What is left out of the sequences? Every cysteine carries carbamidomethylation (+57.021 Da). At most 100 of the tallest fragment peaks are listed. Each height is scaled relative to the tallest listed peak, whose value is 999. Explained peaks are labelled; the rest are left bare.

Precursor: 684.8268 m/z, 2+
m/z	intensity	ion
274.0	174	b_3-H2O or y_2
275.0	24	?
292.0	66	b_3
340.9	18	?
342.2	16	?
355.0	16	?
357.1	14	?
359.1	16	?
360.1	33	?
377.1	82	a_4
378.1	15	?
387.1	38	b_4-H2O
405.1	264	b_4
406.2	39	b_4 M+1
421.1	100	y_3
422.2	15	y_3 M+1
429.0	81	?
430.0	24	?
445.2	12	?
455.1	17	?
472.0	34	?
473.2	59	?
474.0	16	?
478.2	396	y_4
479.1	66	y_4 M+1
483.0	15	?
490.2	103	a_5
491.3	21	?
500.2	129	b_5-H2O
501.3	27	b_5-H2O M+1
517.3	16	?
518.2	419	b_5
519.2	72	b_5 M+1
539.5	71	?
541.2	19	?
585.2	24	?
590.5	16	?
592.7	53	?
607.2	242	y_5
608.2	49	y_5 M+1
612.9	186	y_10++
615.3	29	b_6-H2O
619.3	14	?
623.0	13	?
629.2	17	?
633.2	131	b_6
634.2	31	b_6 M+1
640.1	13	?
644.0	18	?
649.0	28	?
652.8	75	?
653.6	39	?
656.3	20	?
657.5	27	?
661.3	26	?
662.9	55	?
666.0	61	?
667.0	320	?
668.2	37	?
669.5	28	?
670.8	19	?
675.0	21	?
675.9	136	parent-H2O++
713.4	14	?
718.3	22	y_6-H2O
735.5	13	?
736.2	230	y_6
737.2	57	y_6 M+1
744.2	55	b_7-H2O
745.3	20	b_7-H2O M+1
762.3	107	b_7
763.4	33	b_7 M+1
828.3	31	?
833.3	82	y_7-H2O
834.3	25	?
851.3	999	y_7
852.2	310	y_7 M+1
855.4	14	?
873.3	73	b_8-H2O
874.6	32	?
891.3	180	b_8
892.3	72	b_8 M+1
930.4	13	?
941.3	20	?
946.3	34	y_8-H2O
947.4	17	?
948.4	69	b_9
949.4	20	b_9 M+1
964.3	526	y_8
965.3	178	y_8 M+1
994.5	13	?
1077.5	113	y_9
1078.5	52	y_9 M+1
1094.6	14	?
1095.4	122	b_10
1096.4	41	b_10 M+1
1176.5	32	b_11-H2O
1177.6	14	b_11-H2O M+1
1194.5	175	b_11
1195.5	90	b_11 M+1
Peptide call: GSFLIDEEGM[Oxidation]VR (confidence 0.99)
Mods: oxidation on M10
Calculated monoisotopic mass: 1367.6391 Da
Error: -0.1 ppm
Explained intensity: 80%
Bond coverage: 10 of 11
From protein: Thioredoxin peroxidase (VC_0731, Q9KTZ9)
Location: 133-144
Organism: Vibrio cholerae
Measured neutral mass: 1367.639 Da
Order not shown by the fragments: G1-S2

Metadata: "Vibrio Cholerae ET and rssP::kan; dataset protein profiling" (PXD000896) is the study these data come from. Organism: Vibrio cholerae. Recorded for this sample: strain: N16961 (El Tor O1); material: culture supernatant; genotype: wild type; medium: LB broth; fraction: gel segment 10. Proteins were subjected to digestion with trypsin. MS/MS acquired on LTQ Orbitrap Velos. Low-resolution MS/MS; allow 0.5 m/z on fragment masses.